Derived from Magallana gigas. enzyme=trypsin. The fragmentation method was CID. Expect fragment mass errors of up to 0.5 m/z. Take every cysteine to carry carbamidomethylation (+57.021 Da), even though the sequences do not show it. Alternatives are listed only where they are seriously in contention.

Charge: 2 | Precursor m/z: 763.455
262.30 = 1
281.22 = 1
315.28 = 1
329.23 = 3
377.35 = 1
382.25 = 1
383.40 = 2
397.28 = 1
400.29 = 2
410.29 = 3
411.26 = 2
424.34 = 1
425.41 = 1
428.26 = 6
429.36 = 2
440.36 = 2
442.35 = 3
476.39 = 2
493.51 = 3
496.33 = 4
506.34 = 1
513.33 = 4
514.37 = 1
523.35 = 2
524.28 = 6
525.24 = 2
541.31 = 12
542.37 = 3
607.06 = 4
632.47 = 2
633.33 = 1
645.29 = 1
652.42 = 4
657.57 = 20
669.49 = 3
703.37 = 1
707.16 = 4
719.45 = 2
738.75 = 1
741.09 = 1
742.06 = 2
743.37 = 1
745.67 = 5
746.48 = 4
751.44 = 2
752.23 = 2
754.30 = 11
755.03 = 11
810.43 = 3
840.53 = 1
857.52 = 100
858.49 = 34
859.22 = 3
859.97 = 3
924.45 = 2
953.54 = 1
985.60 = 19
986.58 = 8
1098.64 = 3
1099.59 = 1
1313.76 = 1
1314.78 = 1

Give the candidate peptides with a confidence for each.
IVTNLKPGAGVVTTR - 99%

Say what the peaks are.
857.52: y(9), 858.49: y(9) M+1, 657.57: y(13)^2, 985.60: y(10), 541.31: b(5), 754.30: parent-18^2, 986.58: y(10) M+1, 524.28: b(5)-17, 428.26: b(4), 607.06: y(12)^2, 707.16: y(14)^2, 513.33: a(5), 652.42: b(6)-17, 493.51: y(10)^2, 1098.64: y(11), 669.49: b(6), 542.37: b(5) M+1, 410.29: b(4)-18, 400.29: a(4), 632.47: y(6), 525.24: b(5)-17 M+1, 429.36: b(4) M+1, 1099.59: y(11) M+1, 633.33: y(6) M+1